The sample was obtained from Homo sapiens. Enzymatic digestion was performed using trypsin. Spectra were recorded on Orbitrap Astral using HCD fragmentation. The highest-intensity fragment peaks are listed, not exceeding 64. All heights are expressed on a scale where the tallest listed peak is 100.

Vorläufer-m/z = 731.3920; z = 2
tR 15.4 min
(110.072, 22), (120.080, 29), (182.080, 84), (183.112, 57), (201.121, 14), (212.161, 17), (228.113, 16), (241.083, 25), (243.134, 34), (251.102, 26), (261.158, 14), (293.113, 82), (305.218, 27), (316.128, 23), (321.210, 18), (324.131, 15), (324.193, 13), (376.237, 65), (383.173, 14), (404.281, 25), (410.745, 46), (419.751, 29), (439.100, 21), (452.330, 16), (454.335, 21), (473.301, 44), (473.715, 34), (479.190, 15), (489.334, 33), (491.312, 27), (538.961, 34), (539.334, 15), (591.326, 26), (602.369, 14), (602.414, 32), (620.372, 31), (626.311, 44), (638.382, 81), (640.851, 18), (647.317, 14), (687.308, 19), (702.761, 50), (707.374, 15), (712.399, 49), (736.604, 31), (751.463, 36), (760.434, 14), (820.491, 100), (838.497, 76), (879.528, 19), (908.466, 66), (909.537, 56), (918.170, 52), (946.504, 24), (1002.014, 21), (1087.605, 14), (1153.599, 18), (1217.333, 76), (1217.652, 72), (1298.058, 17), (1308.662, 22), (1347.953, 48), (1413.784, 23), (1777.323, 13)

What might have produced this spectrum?
1. (tmtpro)-VSFLSALEEY	high

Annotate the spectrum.
* 820.49 = b5-H2O
* 182.08 = y1
* 293.11 = y2-H2O
* 638.38 = b3
* 838.50 = b5
* 909.54 = b6
* 473.30 = b2-H2O
* 751.46 = b4
* 620.37 = b3-H2O
* 120.08 = imm. F
* 491.31 = b2
* 404.28 = b1

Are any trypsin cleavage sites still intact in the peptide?
No.

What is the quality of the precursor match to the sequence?
Error -2.0 ppm vs. calculated m/z 731.3935.